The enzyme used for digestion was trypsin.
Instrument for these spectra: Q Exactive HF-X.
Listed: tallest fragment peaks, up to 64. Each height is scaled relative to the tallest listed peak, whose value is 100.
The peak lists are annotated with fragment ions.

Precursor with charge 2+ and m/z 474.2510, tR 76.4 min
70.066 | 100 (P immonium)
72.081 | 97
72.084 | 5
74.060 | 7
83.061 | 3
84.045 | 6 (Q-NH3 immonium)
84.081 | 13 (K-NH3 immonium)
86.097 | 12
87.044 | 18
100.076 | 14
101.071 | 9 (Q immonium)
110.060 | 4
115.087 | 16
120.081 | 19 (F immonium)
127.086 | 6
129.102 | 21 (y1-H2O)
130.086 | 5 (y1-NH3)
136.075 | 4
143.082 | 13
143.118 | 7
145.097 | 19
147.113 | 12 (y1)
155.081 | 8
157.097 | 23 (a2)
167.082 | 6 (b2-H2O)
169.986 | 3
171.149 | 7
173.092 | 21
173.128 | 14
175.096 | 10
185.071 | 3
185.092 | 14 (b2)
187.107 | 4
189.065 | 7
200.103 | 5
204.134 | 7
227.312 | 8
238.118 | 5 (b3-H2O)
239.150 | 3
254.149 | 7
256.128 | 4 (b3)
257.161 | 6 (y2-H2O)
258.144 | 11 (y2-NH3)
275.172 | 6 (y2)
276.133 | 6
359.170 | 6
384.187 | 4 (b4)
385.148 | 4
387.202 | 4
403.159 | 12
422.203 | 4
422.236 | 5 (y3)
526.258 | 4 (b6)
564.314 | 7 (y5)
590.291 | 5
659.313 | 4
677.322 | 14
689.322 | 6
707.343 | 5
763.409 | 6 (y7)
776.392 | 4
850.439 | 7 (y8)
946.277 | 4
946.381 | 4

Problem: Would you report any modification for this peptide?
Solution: The answer is no.

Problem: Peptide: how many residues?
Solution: 9 residues long.

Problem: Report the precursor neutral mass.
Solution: (m/z − 1.00728) × 2 = 946.487 Da.

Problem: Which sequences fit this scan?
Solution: PSAQAAFQK
Confidence in the match: 99%
Close rivals: none

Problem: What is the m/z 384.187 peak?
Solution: The peak at m/z 384.187 is assigned to b4, which represents the first 4 residues (PSAQ), charge 1+.